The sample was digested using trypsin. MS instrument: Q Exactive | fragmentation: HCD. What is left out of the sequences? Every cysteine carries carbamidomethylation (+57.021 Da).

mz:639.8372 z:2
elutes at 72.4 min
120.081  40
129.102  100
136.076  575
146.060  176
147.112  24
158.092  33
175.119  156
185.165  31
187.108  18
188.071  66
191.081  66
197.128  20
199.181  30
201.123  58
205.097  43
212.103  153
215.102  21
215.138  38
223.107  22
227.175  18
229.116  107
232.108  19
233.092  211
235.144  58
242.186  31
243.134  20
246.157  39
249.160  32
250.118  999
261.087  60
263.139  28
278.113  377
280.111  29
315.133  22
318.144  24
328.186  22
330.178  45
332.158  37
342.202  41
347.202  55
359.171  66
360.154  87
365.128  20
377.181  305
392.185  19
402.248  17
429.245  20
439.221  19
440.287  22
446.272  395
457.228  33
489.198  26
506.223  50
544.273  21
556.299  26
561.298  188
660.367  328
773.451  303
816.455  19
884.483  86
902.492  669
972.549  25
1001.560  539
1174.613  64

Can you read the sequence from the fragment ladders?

Precursor m/z = 639.8372, charge = 2+, neutral mass = 1277.660 Da.

Take water plus a proton (19.018) as the start and read the y series from the C-terminus:
y1 175.119: +156.101 = R
y2 246.157: +71.038 = A
y3 347.202: +101.045 = T
y4 446.272: +99.070 = V
y5 561.298: +115.026 = D
y6 660.367: +99.069 = V
y7 773.451: +113.084 = L/I
y8 902.492: +129.041 = E
y9 1001.560: +99.068 = V
Delta (MH+ - last y): 277.11 = possibly N + Y (order not shown)

b series, N-terminal residue first, counted from a proton (1.007):
b2 278.113: +277.106 = possibly N + Y (order not shown)
b3 377.181: +99.068 = V
b4 506.223: +129.042 = E

Reading, N- to C-terminus: <277.106>VELVDVTAR (unresolved stretches are given as masses). L = Leu or Ile.

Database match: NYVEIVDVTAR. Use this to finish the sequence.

The gap of 277.106 is NY, calculated 277.106.
The peptide's calculated mass is 1277.662 Da.

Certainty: confident
Explained peaks: 136.076 -> Y immonium, 158.092 -> y1-NH3, 175.119 -> y1, 187.108 -> internal VD-CO, 201.123 -> internal VT, 215.102 -> internal VD, 215.138 -> internal EI-CO, 229.116 -> internal VE, 235.144 -> internal YV-CO, 243.134 -> internal EI, 246.157 -> y2, 250.118 -> a2, 261.087 -> b2-NH3, 263.139 -> internal YV, 278.113 -> b2, 328.186 -> internal IVD, 330.178 -> y3-NH3, 342.202 -> internal VEI, 347.202 -> y3, 359.171 -> b3-H2O, 360.154 -> b3-NH3, 377.181 -> b3, 429.245 -> y4-NH3, 446.272 -> y4, 457.228 -> internal EIVD, 489.198 -> b4-NH3, 506.223 -> b4, 544.273 -> y5-NH3, 561.298 -> y5, 660.367 -> y6, 773.451 -> y7, 884.483 -> y8-H2O, 902.492 -> y8, 1001.560 -> y9